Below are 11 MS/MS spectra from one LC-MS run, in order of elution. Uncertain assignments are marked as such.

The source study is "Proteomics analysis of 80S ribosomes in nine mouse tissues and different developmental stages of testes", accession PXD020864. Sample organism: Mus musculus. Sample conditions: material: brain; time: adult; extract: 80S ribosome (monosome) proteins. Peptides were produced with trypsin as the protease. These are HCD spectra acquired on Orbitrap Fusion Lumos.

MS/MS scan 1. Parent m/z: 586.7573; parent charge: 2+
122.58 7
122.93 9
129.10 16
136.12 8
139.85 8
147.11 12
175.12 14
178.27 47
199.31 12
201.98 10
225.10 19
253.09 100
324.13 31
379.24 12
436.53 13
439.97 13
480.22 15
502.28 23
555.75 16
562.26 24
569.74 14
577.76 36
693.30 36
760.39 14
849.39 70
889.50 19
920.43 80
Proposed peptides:
#1 DHAGVMGESNR [99%]
Molecular formula: C45H73N17O18S | Calculated monoisotopic mass: 1171.5040 Da | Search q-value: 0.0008 | Stretches of unproven order: D1-H2, G4-V5, G7-N10
Peak labels: y1 at 175.12, a2 at 225.10, b2 at 253.09, b3 at 324.13, b5 at 480.22, y5 at 562.26, precursor-18(2+) at 577.76, y6 at 693.30, y8 at 849.39, y9 at 920.43

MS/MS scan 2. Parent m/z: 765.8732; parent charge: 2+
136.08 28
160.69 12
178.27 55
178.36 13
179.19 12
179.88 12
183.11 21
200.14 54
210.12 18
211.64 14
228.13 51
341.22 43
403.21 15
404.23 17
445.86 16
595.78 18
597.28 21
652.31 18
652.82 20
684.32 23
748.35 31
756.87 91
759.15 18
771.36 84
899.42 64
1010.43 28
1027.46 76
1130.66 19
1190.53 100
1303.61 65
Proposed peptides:
#1 QVLYQQSSGHNNR [99%]
Molecular formula: C63H99N23O22 | Calculated monoisotopic mass: 1529.7335 Da | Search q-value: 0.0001 | Taxon: Mus musculus | Stretches of unproven order: Q1-V2, G9-H10, N11-R13
Peak labels: immonium Y at 136.08, a2 at 200.14, b2-18 at 210.12, b2 at 228.13, b3 at 341.22, y3 at 403.21, y10(2+) at 595.78, y5 at 597.28, y11(2+) at 652.31, y11(2+) isotope at 652.82, y6 at 684.32, precursor-18(2+) at 756.87, y7 at 771.36, y8 at 899.42, y9-17 at 1010.43, y9 at 1027.46, y10 at 1190.53, y11 at 1303.61

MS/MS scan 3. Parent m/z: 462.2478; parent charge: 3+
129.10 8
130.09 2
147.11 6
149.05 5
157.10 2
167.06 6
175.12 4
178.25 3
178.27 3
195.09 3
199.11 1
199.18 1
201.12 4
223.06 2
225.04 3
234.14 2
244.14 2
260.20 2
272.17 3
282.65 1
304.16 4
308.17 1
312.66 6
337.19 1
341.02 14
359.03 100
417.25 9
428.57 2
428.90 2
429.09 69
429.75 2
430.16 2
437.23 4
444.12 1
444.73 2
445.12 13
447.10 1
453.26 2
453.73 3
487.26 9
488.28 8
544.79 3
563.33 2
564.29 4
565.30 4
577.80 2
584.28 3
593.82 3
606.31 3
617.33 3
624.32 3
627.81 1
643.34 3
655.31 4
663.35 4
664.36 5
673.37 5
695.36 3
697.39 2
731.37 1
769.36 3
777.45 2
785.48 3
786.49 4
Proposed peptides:
#1 TPVNDGKYHVVR [90%]
Molecular formula: C61H97N19O18 | Calculated monoisotopic mass: 1383.7259 Da | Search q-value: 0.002 | Stretches of unproven order: T1-P2, V3-N4, Y8-V11
Peak labels: y1 at 175.12, b2 at 199.11, y5(2+) at 337.19, y7(2+) at 429.75, y8(2+) at 487.26, b6 at 584.28, y10(2+) at 593.82, y5 at 673.37
Likely also present: HGIQQVLK, charge 2, m/z 461.78; its peaks: y1 at 147.11, b2 at 195.09, y2 at 260.20, b3 at 308.17, b5 at 564.29, b6 at 663.35, y7 at 785.48

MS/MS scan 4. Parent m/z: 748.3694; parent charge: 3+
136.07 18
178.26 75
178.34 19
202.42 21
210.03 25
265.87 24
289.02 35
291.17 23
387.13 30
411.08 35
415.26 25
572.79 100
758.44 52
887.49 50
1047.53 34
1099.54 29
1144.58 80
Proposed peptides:
#1 EAEEKAALEQPC[Carbamidomethyl]EGSLTRPK [60%]
Peak labels: y10(2+) at 572.79, y7 at 758.44, y8 at 887.49, y9 at 1047.53, b10 at 1099.54, y10 at 1144.58

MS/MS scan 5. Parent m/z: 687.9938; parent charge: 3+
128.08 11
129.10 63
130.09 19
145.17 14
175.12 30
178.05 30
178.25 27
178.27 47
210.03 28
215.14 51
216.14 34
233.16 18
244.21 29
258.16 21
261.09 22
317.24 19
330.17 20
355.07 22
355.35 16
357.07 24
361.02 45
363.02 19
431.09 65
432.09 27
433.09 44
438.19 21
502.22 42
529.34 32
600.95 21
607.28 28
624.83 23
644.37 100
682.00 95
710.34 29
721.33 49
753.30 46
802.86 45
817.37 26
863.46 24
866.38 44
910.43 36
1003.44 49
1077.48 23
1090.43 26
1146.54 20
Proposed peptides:
#1 ELSKYSTHLHLAEDC[Carbamidomethyl]MK [90%]
Molecular formula: C88H140N24O29S2 | Calculated monoisotopic mass: 2060.9659 Da | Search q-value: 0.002 | Taxon: Mus musculus | Stretches of unproven order: E1-L2, S6-L9, A12-K17
Peak labels: y1-18 at 129.10, y1-17 at 130.09, a2 at 215.14, b3 at 330.17, y8(2+) at 502.22, y15(3+) at 607.28, precursor-18(3+) at 682.00, y12(2+) at 721.33, y6 at 753.30, y13(2+) at 802.86, y7 at 866.38, y15(2+) at 910.43, y8 at 1003.44

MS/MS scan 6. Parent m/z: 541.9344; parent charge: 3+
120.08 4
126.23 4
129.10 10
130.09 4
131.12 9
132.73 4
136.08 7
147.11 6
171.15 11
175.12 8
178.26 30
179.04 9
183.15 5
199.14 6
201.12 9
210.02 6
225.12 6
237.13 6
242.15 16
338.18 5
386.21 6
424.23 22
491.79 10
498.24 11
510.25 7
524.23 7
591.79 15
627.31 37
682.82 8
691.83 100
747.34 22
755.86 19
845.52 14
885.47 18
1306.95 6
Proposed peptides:
#1 IQEAYGDVSGLC[Carbamidomethyl]RR [99%]
Molecular formula: C67H110N22O23S | Calculated monoisotopic mass: 1622.7835 Da | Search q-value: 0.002 | Taxon: Mus musculus | Stretches of unproven order: G6-D7, V8-R13
Peak labels: immonium Y at 136.08, y1 at 175.12, b2-17 at 225.12, b2 at 242.15, y7(2+) at 424.23, y9(2+) at 510.25, y10(2+) at 591.79, y11(2+) at 627.31, y12-18(2+) at 682.82, y12(2+) at 691.83, y13-17(2+) at 747.34, y13(2+) at 755.86

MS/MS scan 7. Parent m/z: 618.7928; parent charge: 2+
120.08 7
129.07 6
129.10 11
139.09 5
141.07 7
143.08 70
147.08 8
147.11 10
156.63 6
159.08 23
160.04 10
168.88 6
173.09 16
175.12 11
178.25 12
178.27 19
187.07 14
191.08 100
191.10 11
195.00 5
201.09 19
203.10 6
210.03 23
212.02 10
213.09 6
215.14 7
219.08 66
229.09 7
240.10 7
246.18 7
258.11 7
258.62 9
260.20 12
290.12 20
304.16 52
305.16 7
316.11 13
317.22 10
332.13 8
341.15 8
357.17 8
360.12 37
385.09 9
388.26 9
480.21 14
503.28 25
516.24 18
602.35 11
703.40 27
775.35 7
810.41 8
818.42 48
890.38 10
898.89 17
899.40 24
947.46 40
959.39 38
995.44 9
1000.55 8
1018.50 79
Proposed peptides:
#1 SMAEDTVDAAVK [99%]
Molecular formula: C50H85N13O21S | Calculated monoisotopic mass: 1235.5704 Da | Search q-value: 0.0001 | Taxon: Mus musculus | Stretches of unproven order: S1-M2
Peak labels: y1-18 at 129.10, internal AA at 143.08, y1 at 147.11, internal DA-28 at 159.08, internal AE-28 at 173.09, internal DA at 187.07, a2 at 191.08, internal AE at 201.09, b2 at 219.08, y2 at 246.18, internal DAA at 258.11, b3 at 290.12, internal AED at 316.11, y3 at 317.22, internal VDAA at 357.17, y4 at 388.26, y5 at 503.28, y6 at 602.35, y7 at 703.40, y8 at 818.42, y9 at 947.46, y10 at 1018.50

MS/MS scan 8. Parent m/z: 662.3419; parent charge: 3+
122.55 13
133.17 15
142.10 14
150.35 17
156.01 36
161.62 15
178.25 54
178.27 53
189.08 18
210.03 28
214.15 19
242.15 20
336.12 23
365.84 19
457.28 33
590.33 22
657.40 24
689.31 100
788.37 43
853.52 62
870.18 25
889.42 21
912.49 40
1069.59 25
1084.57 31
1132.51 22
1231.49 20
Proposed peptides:
#1 RMSDAQVQTDPVSIGPVGK [90%]
Molecular formula: C83H141N25O29S | Calculated monoisotopic mass: 1984.0048 Da | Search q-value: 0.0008 | Taxon: Mus musculus | Stretches of unproven order: R1-Q6, T9-D10, P11-V12, S13-I14, G15-K19
Peak labels: y5 at 457.28, y12-18(2+) at 590.33, y7 at 657.40, b6 at 689.31, b7 at 788.37, y9 at 853.52, y11 at 1069.59, b10 at 1132.51

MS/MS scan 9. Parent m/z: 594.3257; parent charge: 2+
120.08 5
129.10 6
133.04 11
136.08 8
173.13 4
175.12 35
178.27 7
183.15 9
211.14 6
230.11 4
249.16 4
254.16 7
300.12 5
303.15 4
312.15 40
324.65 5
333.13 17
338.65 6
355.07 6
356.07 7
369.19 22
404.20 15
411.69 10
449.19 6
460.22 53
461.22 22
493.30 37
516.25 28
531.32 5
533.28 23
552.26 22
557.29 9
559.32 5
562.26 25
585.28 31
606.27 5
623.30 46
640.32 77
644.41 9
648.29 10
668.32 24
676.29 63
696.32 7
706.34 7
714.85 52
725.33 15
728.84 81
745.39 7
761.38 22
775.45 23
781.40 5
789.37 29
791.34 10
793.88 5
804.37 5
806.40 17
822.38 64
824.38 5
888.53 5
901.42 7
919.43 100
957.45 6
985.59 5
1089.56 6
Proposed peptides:
#1 SDPIMLLKDR [90%]
Molecular formula: C51H90N14O16S | Calculated monoisotopic mass: 1186.6380 Da | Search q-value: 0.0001 | Taxon: Mus musculus | Stretches of unproven order: S1-D2, L7-D9
Peak labels: y1 at 175.12, b3 at 300.12, y8(2+) at 493.30, y4 at 531.32, y5 at 644.41, y6 at 775.45, y7 at 888.53, y8 at 985.59

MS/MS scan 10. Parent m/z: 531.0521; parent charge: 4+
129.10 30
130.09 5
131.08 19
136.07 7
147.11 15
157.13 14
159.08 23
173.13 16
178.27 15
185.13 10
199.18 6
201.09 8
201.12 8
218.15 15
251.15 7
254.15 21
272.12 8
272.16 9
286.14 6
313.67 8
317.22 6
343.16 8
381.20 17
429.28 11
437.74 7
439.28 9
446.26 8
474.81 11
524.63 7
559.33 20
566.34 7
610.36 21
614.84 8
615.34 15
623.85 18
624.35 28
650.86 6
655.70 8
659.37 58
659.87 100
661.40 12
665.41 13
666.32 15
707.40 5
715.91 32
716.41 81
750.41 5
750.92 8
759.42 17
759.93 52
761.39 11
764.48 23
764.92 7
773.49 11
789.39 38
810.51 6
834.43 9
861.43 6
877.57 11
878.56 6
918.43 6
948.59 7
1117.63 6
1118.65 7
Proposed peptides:
#1 GVDRTPYLGDVAIVVHPGKK [99%]
Molecular formula: C96H157N27O27 | Calculated monoisotopic mass: 2120.1742 Da | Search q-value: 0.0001 | Taxon: Mus musculus | Stretches of unproven order: G1-V2, R4-P6, G9-V11, P17-K19
Peak labels: a2 at 129.10, y1-17 at 130.09, immonium Y at 136.07, y1 at 147.11, b3 at 272.12, internal LGD at 286.14, b6(2+) at 313.67, internal GDVA at 343.16, y4 at 429.28, y8(2+) at 439.28, y9(2+) at 474.81, y5 at 566.34, y12(2+) at 610.36, y18(3+) at 655.70, y6 at 665.41, a7 at 761.39, y7 at 764.48, b7 at 789.39, y8 at 877.57, y9 at 948.59

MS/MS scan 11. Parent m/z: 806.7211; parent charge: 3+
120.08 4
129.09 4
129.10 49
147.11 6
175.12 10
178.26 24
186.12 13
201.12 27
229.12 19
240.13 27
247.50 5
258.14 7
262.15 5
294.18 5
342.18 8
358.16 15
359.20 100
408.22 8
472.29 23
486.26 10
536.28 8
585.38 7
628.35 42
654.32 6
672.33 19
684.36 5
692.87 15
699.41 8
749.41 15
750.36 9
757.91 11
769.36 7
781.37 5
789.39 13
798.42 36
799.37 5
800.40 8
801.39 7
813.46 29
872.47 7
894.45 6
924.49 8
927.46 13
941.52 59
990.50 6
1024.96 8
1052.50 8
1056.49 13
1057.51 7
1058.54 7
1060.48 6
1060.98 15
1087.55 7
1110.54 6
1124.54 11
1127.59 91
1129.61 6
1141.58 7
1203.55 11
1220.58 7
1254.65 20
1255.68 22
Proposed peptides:
#1 LGKADETKDEQFEEYVQNFK [90%]
Molecular formula: C107H160N26O38 | Calculated monoisotopic mass: 2417.1387 Da | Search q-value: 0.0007 | Taxon: Mus musculus | Stretches of unproven order: L1-G2, D5-E10, Y15-V16
Peak labels: immonium F at 120.08, y1-18 at 129.10, y1 at 147.11, y2 at 294.18, y3 at 408.22, y4 at 536.28, y6 at 798.42, y7 at 927.46, y16(2+) at 1024.96, y8 at 1056.49, y17(2+) at 1060.48, y17(2+) isotope at 1060.98, b10 at 1087.55, y18(2+) at 1124.54, y9 at 1203.55
Likely also present: DLEKWQNNLLPSR, charge 2, m/z 806.93; its peaks: y1 at 175.12, b2 at 229.12, y2 at 262.15, b3 at 358.16, y3 at 359.20, y4 at 472.29, b5 at 672.33, y6 at 699.41, y7 at 813.46, y9 at 1127.59, b10 at 1254.65